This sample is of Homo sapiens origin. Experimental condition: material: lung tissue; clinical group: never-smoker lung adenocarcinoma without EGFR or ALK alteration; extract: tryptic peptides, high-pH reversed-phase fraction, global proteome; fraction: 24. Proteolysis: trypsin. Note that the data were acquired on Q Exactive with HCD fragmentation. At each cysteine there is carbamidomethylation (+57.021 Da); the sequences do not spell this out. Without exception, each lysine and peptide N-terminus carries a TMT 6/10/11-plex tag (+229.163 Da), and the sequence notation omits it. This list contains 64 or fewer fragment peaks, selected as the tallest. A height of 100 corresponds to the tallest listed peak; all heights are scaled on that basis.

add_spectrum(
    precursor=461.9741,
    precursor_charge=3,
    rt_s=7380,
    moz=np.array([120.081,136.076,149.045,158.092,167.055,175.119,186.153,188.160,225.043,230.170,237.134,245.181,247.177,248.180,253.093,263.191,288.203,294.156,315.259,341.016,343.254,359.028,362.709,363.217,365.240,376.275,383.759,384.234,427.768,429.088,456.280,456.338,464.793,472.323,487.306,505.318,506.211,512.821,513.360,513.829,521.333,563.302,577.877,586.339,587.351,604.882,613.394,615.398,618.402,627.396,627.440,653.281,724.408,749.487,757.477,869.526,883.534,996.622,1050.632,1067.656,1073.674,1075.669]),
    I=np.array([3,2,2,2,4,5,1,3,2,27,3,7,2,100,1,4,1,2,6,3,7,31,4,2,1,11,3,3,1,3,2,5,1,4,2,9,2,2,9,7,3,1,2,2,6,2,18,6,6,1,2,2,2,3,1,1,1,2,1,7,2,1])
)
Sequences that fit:
1. ILGPRLEK (99%)
Modified residues: only the fixed ones; Monoisotopic mass: 1382.9015 Da; Error: -0.8 ppm; Matched intensity: 27%; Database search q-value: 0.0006; Taxon: Homo sapiens; Stretches of unproven order: P4-R5
Labelled peaks:
* 230.170 = tag ion
* 315.259 = a1
* 343.254 = b1
* 376.275 = y1
* 383.759 = b5++
* 427.768 = y5-NH3++
* 456.280 = y6-NH3++
* 456.338 = b2
* 464.793 = y6++
* 487.306 = y2-H2O
* 505.318 = y2
* 512.821 = y7-NH3++
* 513.360 = b3
* 521.333 = y7++
* 618.402 = y3
* 749.487 = b5-NH3
* 757.477 = y4-NH3